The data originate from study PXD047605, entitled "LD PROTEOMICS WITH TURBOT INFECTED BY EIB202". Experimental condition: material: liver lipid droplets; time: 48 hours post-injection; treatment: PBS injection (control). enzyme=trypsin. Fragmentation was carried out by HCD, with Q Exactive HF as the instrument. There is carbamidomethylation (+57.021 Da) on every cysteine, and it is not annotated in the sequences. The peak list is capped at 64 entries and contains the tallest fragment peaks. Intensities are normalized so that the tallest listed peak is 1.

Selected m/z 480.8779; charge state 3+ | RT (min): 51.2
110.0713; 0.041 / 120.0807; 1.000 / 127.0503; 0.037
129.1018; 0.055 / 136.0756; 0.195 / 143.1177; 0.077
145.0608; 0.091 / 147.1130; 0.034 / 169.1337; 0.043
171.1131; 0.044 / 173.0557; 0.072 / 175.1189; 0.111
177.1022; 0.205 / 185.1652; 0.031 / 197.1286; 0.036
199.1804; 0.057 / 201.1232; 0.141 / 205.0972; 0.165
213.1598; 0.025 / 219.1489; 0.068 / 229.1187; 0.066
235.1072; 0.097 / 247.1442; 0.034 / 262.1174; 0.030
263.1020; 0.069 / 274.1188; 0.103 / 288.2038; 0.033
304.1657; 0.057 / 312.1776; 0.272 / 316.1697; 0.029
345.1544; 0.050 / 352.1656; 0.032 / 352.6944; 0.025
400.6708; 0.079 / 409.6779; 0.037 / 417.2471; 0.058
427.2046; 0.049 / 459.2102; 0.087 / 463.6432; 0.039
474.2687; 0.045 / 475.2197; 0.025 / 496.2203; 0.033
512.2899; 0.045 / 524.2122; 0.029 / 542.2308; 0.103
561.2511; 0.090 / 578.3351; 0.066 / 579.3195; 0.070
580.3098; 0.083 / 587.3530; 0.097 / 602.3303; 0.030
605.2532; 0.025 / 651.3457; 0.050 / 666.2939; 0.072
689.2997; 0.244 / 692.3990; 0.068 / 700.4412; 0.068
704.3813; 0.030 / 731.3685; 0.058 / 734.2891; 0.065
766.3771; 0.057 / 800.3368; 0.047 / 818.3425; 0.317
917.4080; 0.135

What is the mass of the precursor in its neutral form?
Computed: 1439.612 Da. Method: (m/z − 1.00728) × 3.

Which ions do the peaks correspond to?
y1 +R 175.1189
y2 +H 312.1776
y3 +D 427.2046
y4 +D 542.2308
y5 +F 689.2997
y5++ 345.1544
y6 +E 818.3425
y6++ 409.6779
y7 +V 917.4080
y7++ 459.2102
y9++ +GF 561.2511
b2 +N[Deamidated]G 173.0557
b5 +FGF 524.2122
y6-H2O 800.3368
y6-H2O++ 400.6708
a2 145.0608
a5 496.2203
internal-GF-CO 177.1022
internal-VE-CO 201.1232
internal-GF 205.0972
internal-FV-CO 219.1489
internal-VE 229.1187
internal-FD-CO 235.1072
internal-FV 247.1442
internal-GFG 262.1174
internal-FD 263.1020
internal-GFV 304.1657
internal-FGF 352.1656
immonium H 110.0713
immonium F 120.0807

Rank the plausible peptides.
N[Deamidated]GFGFVEFDDHR (prob. 98%)

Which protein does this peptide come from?
Serine/arginine-rich splicing factor 5 (SMAX5B_009144, A0A2U9CHP3), residues 37 to 48 (shared; other genes: 2).

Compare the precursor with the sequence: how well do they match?
Taking 480.8775 as the calculated m/z, the error equals +0.9 ppm.

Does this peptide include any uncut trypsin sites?
None were missed.

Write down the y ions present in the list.
y1, y2, y3, y4, y5, y6, y7 and y9.